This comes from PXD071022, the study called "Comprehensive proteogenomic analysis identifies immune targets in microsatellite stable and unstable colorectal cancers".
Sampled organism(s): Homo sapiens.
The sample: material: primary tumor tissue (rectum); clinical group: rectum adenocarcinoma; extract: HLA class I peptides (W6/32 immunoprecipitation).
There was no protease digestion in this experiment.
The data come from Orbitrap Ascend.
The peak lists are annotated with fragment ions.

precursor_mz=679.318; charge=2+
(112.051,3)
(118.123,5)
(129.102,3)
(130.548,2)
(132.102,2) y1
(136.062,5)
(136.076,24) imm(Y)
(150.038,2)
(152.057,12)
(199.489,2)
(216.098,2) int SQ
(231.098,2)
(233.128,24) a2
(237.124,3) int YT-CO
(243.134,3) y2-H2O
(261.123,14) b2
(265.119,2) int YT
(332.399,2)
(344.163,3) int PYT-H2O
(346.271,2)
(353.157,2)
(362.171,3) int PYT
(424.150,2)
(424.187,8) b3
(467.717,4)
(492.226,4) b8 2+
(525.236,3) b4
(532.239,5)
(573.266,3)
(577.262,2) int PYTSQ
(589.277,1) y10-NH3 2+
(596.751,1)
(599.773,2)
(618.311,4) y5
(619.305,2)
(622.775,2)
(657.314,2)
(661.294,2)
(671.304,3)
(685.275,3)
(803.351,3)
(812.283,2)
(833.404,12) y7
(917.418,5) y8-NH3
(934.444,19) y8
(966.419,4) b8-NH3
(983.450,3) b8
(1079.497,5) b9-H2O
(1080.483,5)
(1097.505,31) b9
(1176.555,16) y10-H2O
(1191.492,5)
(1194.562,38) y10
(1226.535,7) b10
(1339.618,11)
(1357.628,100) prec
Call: YPYTSQKDNEL - near certain
Share of listed intensity explained: 78%
Bond coverage: 8 of 10
Organism: Homo sapiens
Measured neutral mass: 1356.621 Da
Order not shown by the fragments: S5-Q6, K7-D8